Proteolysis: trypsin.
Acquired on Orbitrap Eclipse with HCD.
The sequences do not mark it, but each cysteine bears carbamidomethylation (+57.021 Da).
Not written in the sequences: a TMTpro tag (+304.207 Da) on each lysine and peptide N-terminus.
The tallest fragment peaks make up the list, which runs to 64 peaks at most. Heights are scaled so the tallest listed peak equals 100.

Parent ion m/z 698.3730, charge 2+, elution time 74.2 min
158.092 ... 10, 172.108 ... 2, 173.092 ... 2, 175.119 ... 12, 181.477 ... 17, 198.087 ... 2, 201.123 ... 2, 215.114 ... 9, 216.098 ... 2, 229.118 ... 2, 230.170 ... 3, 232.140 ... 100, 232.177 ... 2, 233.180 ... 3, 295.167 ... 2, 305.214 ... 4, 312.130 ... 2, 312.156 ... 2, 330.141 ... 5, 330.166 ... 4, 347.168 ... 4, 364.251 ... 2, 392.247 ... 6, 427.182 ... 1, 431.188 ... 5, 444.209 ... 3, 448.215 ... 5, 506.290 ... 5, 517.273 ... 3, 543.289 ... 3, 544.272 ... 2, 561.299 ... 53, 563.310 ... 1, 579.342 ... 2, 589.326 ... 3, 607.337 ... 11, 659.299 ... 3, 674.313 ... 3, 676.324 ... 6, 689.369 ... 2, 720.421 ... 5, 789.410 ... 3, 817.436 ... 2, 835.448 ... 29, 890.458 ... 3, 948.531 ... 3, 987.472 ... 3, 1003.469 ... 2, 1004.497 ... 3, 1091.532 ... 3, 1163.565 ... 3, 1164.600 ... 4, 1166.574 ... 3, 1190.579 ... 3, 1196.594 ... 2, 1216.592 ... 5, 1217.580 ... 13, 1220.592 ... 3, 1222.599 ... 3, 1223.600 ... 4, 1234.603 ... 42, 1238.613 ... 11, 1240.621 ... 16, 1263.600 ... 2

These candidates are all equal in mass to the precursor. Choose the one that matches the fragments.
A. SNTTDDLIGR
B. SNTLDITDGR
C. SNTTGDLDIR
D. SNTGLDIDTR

Option B, SNTLDITDGR.

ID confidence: high
Fragment annotation:
* 158.09 = y1-NH3+
* 175.12 = y1+
* 198.09 = int. NT-H2O
* 201.12 = int. LD-CO
* 215.11 = y2-NH3+
* 216.10 = int. NT
* 229.12 = int. LD
* 232.14 = y2+
* 305.21 = tag ion
* 312.16 = int. TLD-H2O
* 330.14 = y3-NH3+
* 330.17 = int. TLD
* 347.17 = y3+
* 364.25 = a1+
* 392.25 = b1+
* 431.19 = y4-NH3+
* 444.21 = int. NTLD
* 448.22 = y4+
* 506.29 = b2+
* 543.29 = y5-H2O+
* 544.27 = y5-NH3+
* 561.30 = y5+
* 579.34 = a3+
* 589.33 = b3-H2O+
* 607.34 = b3+
* 659.30 = y6-NH3+
* 676.32 = y6+
* 689.37 = precursor-H2O++
* 720.42 = b4+
* 789.41 = y7+
* 817.44 = b5-H2O+
* 835.45 = b5+
* 890.46 = y8+
* 948.53 = b6+
* 987.47 = y9-NH3+
* 1004.50 = y9+
* 1164.60 = b8+